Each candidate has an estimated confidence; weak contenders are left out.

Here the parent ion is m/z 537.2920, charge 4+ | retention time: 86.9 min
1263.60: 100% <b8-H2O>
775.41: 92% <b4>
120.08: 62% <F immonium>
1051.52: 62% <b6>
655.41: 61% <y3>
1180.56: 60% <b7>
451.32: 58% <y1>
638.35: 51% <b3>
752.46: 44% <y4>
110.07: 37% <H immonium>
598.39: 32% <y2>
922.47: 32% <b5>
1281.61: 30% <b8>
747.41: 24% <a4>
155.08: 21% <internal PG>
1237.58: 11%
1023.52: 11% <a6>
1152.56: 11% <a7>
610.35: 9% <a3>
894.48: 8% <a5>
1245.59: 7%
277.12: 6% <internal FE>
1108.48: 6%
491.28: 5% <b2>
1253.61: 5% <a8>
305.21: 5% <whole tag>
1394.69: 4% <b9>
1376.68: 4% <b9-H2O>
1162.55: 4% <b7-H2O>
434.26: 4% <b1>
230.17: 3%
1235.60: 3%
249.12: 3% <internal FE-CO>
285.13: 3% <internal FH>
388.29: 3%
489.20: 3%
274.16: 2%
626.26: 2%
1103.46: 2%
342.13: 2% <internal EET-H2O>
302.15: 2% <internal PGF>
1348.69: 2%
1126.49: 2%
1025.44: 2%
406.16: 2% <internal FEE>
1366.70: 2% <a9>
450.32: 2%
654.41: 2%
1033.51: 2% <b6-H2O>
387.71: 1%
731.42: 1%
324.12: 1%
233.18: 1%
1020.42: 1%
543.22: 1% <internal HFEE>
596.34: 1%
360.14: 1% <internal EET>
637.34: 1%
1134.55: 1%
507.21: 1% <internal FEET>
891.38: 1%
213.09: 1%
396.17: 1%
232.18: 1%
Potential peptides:
- (+304.21)-EGFHFEETLPGFK(+304.21)	secure
Modified residues: a TMTpro tag on the N-terminus and a TMTpro tag on K13 | Elemental formula: C89[13C]14H150N18[15N]4O27 | Bond coverage: 12 of 12 | Observed mass: 2145.139 Da | Stretches of unproven order: none

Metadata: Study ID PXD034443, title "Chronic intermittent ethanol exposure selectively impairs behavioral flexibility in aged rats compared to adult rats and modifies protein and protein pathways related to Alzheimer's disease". Sample species: Rattus norvegicus. Experimental condition: material: hippocampus; time: young adult (8 weeks old at start); tmt mix: ethanol gavage and water gavage rats; fraction: 3. Enzyme used for proteolysis: trypsin. Measurements were performed with Q Exactive HF as the instrument.